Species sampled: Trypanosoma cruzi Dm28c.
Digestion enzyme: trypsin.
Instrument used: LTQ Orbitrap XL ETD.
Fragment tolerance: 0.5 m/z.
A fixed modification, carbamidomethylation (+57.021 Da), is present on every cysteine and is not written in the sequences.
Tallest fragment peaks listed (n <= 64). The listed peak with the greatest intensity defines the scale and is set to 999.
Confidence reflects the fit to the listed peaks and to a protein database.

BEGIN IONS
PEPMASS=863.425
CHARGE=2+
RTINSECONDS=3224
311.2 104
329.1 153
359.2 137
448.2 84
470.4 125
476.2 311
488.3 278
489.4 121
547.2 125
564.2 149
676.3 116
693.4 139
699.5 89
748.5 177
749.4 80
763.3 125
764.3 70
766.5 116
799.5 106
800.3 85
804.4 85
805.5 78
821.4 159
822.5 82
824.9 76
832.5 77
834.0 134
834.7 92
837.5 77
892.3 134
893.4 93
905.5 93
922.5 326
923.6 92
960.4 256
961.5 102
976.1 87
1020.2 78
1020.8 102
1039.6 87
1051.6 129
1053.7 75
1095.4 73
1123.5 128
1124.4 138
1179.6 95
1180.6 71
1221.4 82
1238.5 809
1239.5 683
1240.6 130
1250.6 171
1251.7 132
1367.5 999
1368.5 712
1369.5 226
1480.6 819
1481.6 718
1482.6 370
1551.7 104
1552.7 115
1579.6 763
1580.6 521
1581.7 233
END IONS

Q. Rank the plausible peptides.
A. [Formyl]-SVNFAQERYDEIVK
Est. probability: 0.85

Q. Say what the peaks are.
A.
311.2 b3-H2O
329.1 b3
359.2 y3
448.2 a4
476.2 b4
488.3 y4
489.4 y4 isotope
547.2 b5
699.5 y11²⁺
766.5 y6
804.4 b7
905.5 y7-NH3
922.5 y7
923.6 y7 isotope
960.4 b8
961.5 b8 isotope
1051.6 y8
1095.4 a9
1123.5 b9
1179.6 y9
1180.6 y9 isotope
1221.4 b10-NH3
1238.5 b10
1239.5 b10 isotope
1250.6 y10
1251.7 y10 isotope
1367.5 b11
1368.5 b11 isotope
1480.6 b12
1481.6 b12 isotope
1551.7 a13
1579.6 b13
1580.6 b13 isotope

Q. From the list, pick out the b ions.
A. b3, b4, b5, b7, b8, b9, b10, b11, b12 and b13.